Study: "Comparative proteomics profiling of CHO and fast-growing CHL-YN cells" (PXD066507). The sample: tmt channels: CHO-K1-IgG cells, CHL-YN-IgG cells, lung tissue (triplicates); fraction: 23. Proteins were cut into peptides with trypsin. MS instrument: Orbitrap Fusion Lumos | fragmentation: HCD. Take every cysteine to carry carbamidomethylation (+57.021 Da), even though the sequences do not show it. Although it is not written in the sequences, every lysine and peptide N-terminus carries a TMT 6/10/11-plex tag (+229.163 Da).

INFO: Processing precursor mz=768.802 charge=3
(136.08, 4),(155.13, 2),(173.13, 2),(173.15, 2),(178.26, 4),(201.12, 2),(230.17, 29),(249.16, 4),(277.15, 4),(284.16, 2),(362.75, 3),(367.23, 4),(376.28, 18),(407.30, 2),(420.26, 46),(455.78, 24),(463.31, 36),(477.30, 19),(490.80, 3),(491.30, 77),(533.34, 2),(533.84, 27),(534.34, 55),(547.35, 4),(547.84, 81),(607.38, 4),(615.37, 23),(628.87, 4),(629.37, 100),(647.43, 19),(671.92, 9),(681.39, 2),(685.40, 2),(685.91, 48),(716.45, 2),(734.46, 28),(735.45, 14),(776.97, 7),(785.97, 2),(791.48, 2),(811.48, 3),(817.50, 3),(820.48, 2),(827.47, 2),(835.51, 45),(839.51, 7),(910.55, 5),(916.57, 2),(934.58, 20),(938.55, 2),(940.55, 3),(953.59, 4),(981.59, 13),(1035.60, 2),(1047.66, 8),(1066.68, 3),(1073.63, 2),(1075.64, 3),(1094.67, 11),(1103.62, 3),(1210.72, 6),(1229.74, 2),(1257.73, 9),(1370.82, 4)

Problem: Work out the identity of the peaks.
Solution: 136.08 -> Imm-Y; 173.13 -> int. VT-CO; 201.12 -> int. VT; 230.17 -> cleaved tag; 249.16 -> int. IY-CO; 277.15 -> int. IY; 362.75 -> b2 2+; 367.23 -> b1; 376.28 -> y1; 420.26 -> b3 2+; 455.78 -> b4 2+; 463.31 -> y2; 491.30 -> b5 2+; 534.34 -> y3; 547.84 -> b6 2+; 629.37 -> b7 2+; 647.43 -> y4; 685.91 -> b8 2+; 716.45 -> y5-H2O; 734.46 -> y5; 735.45 -> b9 2+; 776.97 -> b10-H2O 2+; 785.97 -> b10 2+; 817.50 -> y6-H2O; 820.48 -> b11-H2O 2+; 835.51 -> y6; 839.51 -> b3; 910.55 -> b4; 916.57 -> y7-H2O; 934.58 -> y7; 953.59 -> a5; 981.59 -> b5; 1047.66 -> y8; 1066.68 -> a6; 1094.67 -> b6; 1210.72 -> y9; 1229.74 -> a7; 1257.73 -> b7; 1370.82 -> b8

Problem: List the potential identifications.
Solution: HKDAAIYLVTSLASK
Assignment confidence: 0.99
Other candidates: none close

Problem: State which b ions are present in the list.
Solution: b1, b2, b3, b4, b5, b6, b7, b8, b9 and b10.